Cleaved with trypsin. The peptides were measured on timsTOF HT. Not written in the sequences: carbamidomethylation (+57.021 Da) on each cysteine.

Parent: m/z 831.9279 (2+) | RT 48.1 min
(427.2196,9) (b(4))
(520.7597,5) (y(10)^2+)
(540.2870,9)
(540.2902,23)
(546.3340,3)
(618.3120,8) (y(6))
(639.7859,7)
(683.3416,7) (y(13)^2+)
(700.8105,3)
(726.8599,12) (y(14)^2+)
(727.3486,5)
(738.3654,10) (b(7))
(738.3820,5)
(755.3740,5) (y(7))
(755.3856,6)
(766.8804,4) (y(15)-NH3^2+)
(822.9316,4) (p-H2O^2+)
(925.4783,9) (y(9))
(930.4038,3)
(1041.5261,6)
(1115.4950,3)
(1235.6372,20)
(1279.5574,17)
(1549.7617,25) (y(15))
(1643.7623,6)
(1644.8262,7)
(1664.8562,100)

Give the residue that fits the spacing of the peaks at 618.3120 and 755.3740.
A difference of 137.0620 is observed; it matches histidine (H), residue mass 137.0589.

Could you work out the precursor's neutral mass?
That works out to 1661.841 Da: (m/z − 1.00728) × 2.

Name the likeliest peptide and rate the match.
IPSEPVDGIHGSGELR
ID confidence: very strong, 99%
Could also be: none close

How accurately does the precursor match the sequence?
The calculated m/z equals 831.9259; accordingly, the error equals +2.4 ppm.

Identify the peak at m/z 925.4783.
The peak at m/z 925.4783 belongs to y(9), i.e. the last 9 residues (GIHGSGELR), charge 1+.